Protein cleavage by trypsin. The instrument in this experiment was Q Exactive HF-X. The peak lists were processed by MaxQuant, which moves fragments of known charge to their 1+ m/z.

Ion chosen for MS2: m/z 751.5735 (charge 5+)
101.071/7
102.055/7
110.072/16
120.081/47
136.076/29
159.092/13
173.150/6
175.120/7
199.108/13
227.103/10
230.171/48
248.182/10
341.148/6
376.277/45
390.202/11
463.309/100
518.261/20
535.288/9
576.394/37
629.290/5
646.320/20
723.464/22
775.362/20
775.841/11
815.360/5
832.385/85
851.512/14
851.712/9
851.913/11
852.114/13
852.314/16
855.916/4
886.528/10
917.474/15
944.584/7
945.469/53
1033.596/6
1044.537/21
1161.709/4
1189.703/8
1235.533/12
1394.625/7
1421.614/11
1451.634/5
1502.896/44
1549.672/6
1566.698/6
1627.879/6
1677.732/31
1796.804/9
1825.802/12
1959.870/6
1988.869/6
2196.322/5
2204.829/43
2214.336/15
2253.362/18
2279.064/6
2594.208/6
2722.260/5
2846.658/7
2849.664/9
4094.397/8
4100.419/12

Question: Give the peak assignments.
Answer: [(376.277, "y1 +K[TMT6plex]"), (463.309, "y2 +S"), (576.394, "y3 +L"), (723.464, "y4 +F"), (886.528, "y5 +Y"), (1033.596, "y6 +F"), (390.202, "b1 +[TMT6plex]-C[Carbamidomethyl]"), (518.261, "b2 +Q"), (646.320, "b3 +Q"), (775.362, "b4 +E"), (832.385, "b5 +G"), (945.469, "b6 +L"), (1044.537, "b7 +V"), (2279.064, "b18"), (629.290, "b3-NH3"), (815.360, "b5-NH3"), (917.474, "a6"), (199.108, "PE-CO internal"), (227.103, "PE internal"), (341.148, "PEGG internal"), (101.071, "imm Q"), (102.055, "imm E"), (110.072, "imm H"), (120.081, "imm F"), (136.076, "imm Y"), (159.092, "imm W"), (230.171, "whole tag")]

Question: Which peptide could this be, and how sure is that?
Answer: [TMT6plex]-C[Carbamidomethyl]QQEGLVPEGGVEEERDHWQQFYFLSK[TMT6plex]
Conf.: very strong, 99%

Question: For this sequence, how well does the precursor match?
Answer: We calculate m/z 751.5733, so the error is +0.3 ppm.

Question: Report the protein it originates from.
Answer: F-box only protein 2 (FBXO2, Q9UK22), residues 92 to 118.

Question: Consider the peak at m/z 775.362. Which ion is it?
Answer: At m/z 775.362: b4, corresponding to the first 4 residues (CQQE), charge 1+.

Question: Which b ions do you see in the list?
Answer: b1, b2, b3, b4, b5, b6, b7 and b18.